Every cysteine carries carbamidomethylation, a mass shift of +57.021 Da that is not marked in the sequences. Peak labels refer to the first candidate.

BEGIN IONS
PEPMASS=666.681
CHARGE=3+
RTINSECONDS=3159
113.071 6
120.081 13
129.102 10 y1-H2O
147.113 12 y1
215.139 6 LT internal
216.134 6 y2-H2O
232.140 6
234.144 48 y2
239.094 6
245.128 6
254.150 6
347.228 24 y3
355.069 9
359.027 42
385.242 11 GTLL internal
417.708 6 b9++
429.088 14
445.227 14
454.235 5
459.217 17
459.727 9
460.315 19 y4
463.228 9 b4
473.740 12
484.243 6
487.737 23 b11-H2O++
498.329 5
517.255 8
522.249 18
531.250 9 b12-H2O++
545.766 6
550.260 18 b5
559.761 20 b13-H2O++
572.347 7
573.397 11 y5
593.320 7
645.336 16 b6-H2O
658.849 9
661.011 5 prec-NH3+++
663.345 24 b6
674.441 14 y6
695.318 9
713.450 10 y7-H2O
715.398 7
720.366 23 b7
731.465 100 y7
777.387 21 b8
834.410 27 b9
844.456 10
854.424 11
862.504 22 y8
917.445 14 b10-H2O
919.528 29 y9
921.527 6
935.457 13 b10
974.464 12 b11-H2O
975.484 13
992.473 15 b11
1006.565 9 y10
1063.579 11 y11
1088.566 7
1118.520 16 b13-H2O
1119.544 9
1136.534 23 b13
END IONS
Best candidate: [Gln->pyro-Glu]-QLTHSLGGGTGSGMGTLLISK
Match confidence: likely
Runners-up: [Gln->pyro-Glu]-QLTHSLGGGTGSGMGTLLLSK (unlikely)
Mass alone cannot separate the I and L versions.

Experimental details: Organism(s): Homo sapiens. The fragments were produced by HCD.